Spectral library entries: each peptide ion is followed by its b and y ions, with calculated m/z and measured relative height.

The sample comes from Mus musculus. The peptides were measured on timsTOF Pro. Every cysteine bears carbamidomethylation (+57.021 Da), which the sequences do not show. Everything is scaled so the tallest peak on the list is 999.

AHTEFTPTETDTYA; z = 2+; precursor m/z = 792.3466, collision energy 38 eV
x=354.166 y=590 (y3), x=439.194 y=915 (b4), x=469.193 y=493 (y4), x=570.241 y=493 (y5), x=586.262 y=999 (b5), x=687.310 y=277 (b6), x=699.283 y=229 (y6), x=784.362 y=867 (b7)
x=885.410 y=734 (b8), x=897.384 y=313 (y8), x=998.431 y=132 (y9), x=1014.453 y=638 (b9)

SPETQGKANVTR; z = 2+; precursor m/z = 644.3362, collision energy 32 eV
x=314.135 y=630 (b3), x=415.182 y=423 (b4), x=489.278 y=423 (y4), x=543.241 y=478 (b5), x=560.315 y=999 (y5), x=600.262 y=109 (b6), x=688.410 y=565 (y6), x=728.357 y=391 (b7)
x=745.432 y=684 (y7), x=799.394 y=467 (b8), x=873.490 y=391 (y8), x=913.437 y=467 (b9), x=974.538 y=358 (y9), x=1012.506 y=217 (b10), x=1103.580 y=597 (y10)

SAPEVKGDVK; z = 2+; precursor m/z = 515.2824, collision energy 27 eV
x=418.230 y=999 (y4), x=484.240 y=703 (b5), x=546.325 y=900 (y5), x=645.393 y=691 (y6), x=774.436 y=777 (y7), x=784.384 y=679 (b8), x=871.488 y=617 (y8), x=883.452 y=641 (b9)

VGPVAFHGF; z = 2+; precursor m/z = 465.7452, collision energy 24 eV
x=353.218 y=582 (b4), x=360.167 y=650 (y3), x=424.255 y=619 (b5), x=507.235 y=502 (y4), x=578.272 y=999 (y5), x=677.341 y=711 (y6), x=774.393 y=705 (y7), x=831.415 y=925 (y8)

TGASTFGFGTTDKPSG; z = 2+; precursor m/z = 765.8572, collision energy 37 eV
x=317.146 y=632 (b4), x=388.219 y=353 (y4), x=418.193 y=881 (b5), x=503.246 y=925 (y5), x=565.262 y=793 (b6), x=604.294 y=338 (y6), x=622.283 y=617 (b7), x=705.341 y=999 (y7)
x=762.363 y=485 (y8), x=769.352 y=558 (b8), x=826.373 y=823 (b9), x=909.431 y=720 (y9), x=927.421 y=279 (b10), x=966.453 y=779 (y10)

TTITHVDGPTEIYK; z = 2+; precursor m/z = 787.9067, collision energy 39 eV
x=310.176 y=845 (y2), x=423.260 y=320 (y3), x=552.303 y=538 (y4), x=554.293 y=628 (b5), x=653.350 y=756 (y5), x=653.362 y=320 (b6), x=750.403 y=999 (y6), x=768.389 y=653 (b7)
x=807.425 y=602 (y7), x=922.452 y=973 (y8), x=922.463 y=871 (b9), x=1021.520 y=794 (y9), x=1023.511 y=320 (b10)

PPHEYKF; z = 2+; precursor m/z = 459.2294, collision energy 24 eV
x=332.172 y=682 (b3), x=457.245 y=384 (y3), x=461.214 y=567 (b4), x=586.287 y=365 (y4), x=624.278 y=999 (b5), x=723.346 y=490 (y5), x=752.373 y=500 (b6), x=820.399 y=192 (y6)

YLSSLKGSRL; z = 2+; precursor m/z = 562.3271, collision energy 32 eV
x=364.187 y=234 (b3), x=375.235 y=269 (y3), x=432.257 y=667 (y4), x=451.219 y=124 (b4), x=560.352 y=531 (y5), x=564.303 y=191 (b5), x=673.436 y=318 (y6), x=760.468 y=511 (y7)
x=847.500 y=999 (y8), x=960.584 y=133 (y9), x=992.552 y=156 (b9)

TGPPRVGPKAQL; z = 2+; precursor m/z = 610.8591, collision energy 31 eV
x=331.198 y=728 (y3), x=509.283 y=999 (b5), x=608.352 y=728 (b6), x=613.367 y=440 (y6), x=665.373 y=813 (b7), x=762.426 y=796 (b8), x=868.536 y=610 (y8), x=890.521 y=694 (b9)
x=961.558 y=694 (b10), x=965.589 y=948 (y9)

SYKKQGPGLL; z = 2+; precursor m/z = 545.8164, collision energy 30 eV
x=379.198 y=408 (b3), x=399.260 y=138 (y4), x=456.282 y=364 (y5), x=507.293 y=817 (b4), x=584.340 y=346 (y6), x=635.351 y=358 (b5), x=692.373 y=515 (b6), x=712.435 y=999 (y7)
x=789.425 y=314 (b7), x=840.530 y=559 (y8), x=846.447 y=402 (b8), x=959.531 y=584 (b9), x=1003.594 y=214 (y9)

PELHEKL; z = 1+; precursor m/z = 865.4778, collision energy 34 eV
x=389.239 y=797 (y3), x=477.246 y=999 (b4), x=526.298 y=404 (y4), x=606.288 y=500 (b5), x=639.382 y=571 (y5), x=734.383 y=785 (b6)

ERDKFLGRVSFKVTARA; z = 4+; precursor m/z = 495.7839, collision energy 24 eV
x=418.241 y=606 (y4), x=489.790 y=89 (y9++), x=517.309 y=508 (y5), x=529.273 y=749 (b4), x=594.828 y=651 (b10++), x=596.352 y=785 (y11++), x=652.893 y=999 (y12++), x=668.362 y=464 (b11++)
x=726.428 y=749 (y13++), x=732.410 y=553 (b12++)

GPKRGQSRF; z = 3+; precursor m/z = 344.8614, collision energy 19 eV
x=322.187 y=77 (y2), x=375.704 y=139 (y6++), x=409.219 y=130 (y3), x=439.751 y=999 (y7++), x=488.278 y=234 (y8++), x=496.299 y=91 (b5), x=537.278 y=160 (y4), x=594.299 y=159 (y5)
x=624.358 y=73 (b6), x=878.495 y=56 (y7)

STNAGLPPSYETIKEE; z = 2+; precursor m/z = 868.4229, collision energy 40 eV
x=303.130 y=190 (b3), x=374.167 y=246 (b4), x=405.198 y=460 (y3), x=431.188 y=325 (b5), x=518.282 y=428 (y4), x=544.273 y=619 (b6), x=619.330 y=389 (y5), x=641.325 y=999 (b7)
x=748.372 y=698 (y6), x=825.410 y=523 (b9), x=1095.521 y=317 (y9)